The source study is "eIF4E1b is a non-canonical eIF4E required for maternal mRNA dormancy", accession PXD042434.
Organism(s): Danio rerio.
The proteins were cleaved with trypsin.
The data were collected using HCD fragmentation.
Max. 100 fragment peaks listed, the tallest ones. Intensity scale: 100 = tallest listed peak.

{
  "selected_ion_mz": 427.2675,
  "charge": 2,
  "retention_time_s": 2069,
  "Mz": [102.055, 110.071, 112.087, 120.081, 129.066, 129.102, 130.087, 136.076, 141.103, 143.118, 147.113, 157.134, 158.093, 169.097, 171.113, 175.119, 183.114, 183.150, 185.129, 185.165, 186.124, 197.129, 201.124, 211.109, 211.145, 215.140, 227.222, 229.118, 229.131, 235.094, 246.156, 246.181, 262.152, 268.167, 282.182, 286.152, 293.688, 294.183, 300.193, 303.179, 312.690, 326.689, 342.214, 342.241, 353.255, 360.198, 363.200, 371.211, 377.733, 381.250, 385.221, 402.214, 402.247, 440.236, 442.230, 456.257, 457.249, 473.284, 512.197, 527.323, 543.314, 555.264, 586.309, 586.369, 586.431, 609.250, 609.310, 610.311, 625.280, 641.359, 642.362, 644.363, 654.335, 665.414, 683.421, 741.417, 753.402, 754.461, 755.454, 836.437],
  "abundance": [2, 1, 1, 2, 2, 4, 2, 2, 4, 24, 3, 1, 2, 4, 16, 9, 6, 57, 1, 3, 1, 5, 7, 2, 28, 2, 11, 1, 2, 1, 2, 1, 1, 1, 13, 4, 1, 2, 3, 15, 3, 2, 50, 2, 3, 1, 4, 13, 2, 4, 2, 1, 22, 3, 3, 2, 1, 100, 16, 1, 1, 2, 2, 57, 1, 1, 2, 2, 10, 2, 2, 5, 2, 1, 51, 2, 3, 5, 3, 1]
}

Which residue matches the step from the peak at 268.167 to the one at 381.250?
Observed difference: 113.083. Matching residue: leucine or isoleucine (L/I). Residue mass: 113.084.

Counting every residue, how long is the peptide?
Length: 9 residues.

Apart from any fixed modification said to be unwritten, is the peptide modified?
No.

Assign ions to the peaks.
175.12 (y1 +R), 246.16 (y2 +A), 303.18 (y3 +G), 402.25 (y4 +V), 473.28 (y5 +A), 586.37 (y6 +L), 293.69 (y6++), 683.42 (y7 +P), 342.21 (y7++), 754.46 (y8 +A), 377.73 (y8++), 171.11 (b2 +VA), 268.17 (b3 +P), 381.25 (b4 +L), 158.09 (y1-NH3), 229.13 (y2-NH3), 286.15 (y3-NH3), 385.22 (y4-NH3), 456.26 (y5-NH3), 143.12 (a2), 353.26 (a4), 129.07 (internal GA), 141.10 (internal AP-CO), 157.13 (internal LA-CO), 169.10 (internal AP), 183.15 (internal PL-CO), 185.13 (internal LA), 211.15 (internal PL), 282.18 (internal APL), 112.09 (immonium R-NH3)

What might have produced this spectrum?
* VAPLAVGAR - 0.99

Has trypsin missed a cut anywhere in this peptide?
No, none.

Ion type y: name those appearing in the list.
y1, y2, y3, y4, y5, y6, y7 and y8.

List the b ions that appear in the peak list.
b2, b3 and b4.

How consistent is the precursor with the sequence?
Compared with the calculated m/z (427.2663), the error amounts to +2.7 ppm.